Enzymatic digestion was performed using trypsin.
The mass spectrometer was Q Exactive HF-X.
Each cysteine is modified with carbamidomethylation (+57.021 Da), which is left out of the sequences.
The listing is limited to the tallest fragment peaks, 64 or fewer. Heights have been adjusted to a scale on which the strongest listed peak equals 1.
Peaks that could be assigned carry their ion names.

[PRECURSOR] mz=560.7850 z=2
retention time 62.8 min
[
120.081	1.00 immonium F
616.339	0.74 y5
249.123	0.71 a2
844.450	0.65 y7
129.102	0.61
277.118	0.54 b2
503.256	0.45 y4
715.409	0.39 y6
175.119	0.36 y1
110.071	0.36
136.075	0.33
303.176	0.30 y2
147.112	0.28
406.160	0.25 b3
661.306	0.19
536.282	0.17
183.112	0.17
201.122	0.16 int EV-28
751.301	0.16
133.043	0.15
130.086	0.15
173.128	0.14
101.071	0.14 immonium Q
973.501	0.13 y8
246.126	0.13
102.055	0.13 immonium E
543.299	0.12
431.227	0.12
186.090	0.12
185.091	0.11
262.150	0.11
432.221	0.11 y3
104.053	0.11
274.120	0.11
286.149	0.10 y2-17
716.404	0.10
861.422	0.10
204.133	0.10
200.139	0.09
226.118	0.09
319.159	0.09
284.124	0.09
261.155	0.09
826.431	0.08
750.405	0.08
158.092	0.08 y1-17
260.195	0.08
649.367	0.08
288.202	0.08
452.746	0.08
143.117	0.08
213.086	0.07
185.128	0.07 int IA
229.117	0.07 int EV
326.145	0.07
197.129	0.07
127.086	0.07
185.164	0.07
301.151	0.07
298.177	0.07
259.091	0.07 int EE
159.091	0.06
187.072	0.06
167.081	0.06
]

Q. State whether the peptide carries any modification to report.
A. Modifications to report: none.

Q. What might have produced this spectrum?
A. FEEVIAEQR (confidence 99%)

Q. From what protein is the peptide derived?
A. Uncharacterized protein (DPMN_088340, A0A9D4QX75, Dreissena polymorpha), residues 6 to 14.